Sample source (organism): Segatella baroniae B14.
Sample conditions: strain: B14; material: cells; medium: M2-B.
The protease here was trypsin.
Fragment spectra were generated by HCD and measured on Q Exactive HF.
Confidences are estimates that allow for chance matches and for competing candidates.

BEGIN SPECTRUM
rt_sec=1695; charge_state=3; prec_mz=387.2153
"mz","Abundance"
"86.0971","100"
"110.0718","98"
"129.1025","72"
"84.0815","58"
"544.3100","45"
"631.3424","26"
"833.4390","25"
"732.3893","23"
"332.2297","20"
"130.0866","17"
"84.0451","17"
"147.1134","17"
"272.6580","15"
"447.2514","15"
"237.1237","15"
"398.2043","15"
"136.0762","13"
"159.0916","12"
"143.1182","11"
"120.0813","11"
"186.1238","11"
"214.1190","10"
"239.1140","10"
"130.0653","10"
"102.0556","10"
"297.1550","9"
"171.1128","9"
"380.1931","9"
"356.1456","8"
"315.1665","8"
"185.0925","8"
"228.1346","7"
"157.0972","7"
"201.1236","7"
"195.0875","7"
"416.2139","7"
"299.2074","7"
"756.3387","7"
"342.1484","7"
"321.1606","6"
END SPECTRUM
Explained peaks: 147.11 [y1 +K], 332.23 [y3 +GK], 544.31 [y5 +PD], 272.66 [y5++], 631.34 [y6 +S], 732.39 [y7 +T], 833.44 [y8 +T], 171.11 [b2 +IG], 228.13 [b3 +G], 129.10 [y1-H2O], 130.09 [y1-NH3], 143.12 [a2], 157.10 [int(GV)], 185.09 [int(SP)], 186.12 [int(GK)], 201.12 [int(VT)], 214.12 [int(GGV)], 315.17 [int(GGVT)], 398.20 [int(PDGK)], 84.08 [Imm-K-NH3], 86.10 [Imm-L/I]
Putative peptide: IGGVTTSPDGKK (0.99)
PTMs: none
Chemical formula: C49H86N14O18
Precursor mass error: -0.3 ppm
Species: Segatella baroniae
Order not shown by the fragments: I1-G2, P8-D9, G10-K11